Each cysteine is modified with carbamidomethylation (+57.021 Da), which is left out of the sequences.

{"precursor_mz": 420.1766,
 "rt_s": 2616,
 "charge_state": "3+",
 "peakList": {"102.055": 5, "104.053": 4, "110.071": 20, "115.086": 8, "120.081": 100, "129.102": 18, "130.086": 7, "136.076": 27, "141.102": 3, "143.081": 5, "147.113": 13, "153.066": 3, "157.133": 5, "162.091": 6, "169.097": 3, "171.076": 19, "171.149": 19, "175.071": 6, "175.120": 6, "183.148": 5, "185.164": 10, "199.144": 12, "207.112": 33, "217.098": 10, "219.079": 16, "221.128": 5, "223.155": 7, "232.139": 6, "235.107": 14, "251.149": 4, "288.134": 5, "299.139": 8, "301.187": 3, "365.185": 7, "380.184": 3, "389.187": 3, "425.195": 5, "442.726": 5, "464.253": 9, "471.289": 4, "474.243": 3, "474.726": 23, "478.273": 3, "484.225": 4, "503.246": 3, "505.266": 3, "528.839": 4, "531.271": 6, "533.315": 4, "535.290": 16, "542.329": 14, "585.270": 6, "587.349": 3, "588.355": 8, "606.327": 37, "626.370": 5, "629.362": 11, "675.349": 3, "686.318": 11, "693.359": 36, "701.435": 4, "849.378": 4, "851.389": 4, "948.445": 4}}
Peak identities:
y1 +R	175.120
y2 +G	232.139
y4 +HD	484.225
y5 +T	585.270
y6 +T	686.318
y7 +Y	849.378
y7++	425.195
a2	219.079
M immonium	104.053
H immonium	110.071
Y immonium	136.076
Sequence: DMYYTTHDGR
Confidence in the match: near certain
Monoisotopic mass: 1257.5084 Da
Cleavages seen: 6 of 9
Measured neutral mass: 1257.508 Da
Probable second peptide in the scan: FSAAVM[Oxidation]AK, 2+, precursor 420.72. Ions: y1 147.113, b2 235.107, y3 365.185, y4 464.253, y5 535.290, y6 606.327, y7 693.359

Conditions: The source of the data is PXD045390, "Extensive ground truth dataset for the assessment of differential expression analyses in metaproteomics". Protease for the digest: trypsin. Acquisition: HCD on Orbitrap Exploris 480.